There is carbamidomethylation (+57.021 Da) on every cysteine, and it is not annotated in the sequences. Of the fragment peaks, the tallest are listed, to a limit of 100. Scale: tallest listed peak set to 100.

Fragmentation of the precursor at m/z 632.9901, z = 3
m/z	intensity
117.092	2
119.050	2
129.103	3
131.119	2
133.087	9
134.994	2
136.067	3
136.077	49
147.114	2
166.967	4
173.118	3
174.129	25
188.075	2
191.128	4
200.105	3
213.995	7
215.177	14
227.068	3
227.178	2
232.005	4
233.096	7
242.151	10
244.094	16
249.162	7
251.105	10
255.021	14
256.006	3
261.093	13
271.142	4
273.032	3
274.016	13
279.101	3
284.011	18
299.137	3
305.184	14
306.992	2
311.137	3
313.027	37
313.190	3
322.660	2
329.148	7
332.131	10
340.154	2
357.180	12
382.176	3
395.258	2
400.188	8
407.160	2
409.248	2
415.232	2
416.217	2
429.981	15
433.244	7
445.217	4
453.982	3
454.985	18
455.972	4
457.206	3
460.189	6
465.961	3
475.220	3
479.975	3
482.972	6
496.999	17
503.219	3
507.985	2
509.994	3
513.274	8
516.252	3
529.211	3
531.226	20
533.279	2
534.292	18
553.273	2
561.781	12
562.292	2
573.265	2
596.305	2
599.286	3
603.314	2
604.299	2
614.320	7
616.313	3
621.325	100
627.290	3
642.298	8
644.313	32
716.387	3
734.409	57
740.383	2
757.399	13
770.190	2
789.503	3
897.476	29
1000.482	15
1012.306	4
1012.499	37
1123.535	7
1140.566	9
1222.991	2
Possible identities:
- MEAQALLQDYISTQSAK (99%)
Modifications: none | Formula: C81H133N21O29S | Theoretical neutral mass: 1895.9299 Da | Precursor mass error: +9.8 ppm | Matched intensity: 62% | Cleavages seen: 14 of 16 | Protein: Alanyl-tRNA editing protein Aarsd1 (AARSD1, Q9BTE6) | Position in protein: 395-411 | Protein's organism: Homo sapiens | Precursor neutral mass: 1895.948 Da | Order not fixed by the main ion series: M1-E2, S15-A16
Peak annotations:
621.325 y6
734.409 y7
136.077 immonium Y
1012.499 y9
644.313 b6
897.476 y8
531.226 b5
534.292 y5
244.094 QD internal
1000.482 b9
305.184 y3
261.093 b2
757.399 b7
561.781 y10-H2O 2+
357.180 LQD internal
332.131 b3
251.105 DY-CO internal
242.151 LQ internal
1140.566 y10
400.188 EAQA internal
1123.535 y10-NH3
233.096 a2
433.244 y4
329.148 EAQ internal
460.189 b4
271.142 AQA internal
279.101 DY internal
313.190 QAL internal
200.105 AQ internal
616.313 a6
311.137 EAQ-H2O internal
627.290 b6-NH3
129.103 y1-H2O
415.232 y4-H2O
604.299 y6-NH3
147.114 y1
407.160 QDY internal
603.314 y6-H2O
416.217 y4-NH3
227.178 LL internal

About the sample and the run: Material from Homo sapiens was analysed. Digest: trypsin. Method used for fragmentation: HCD.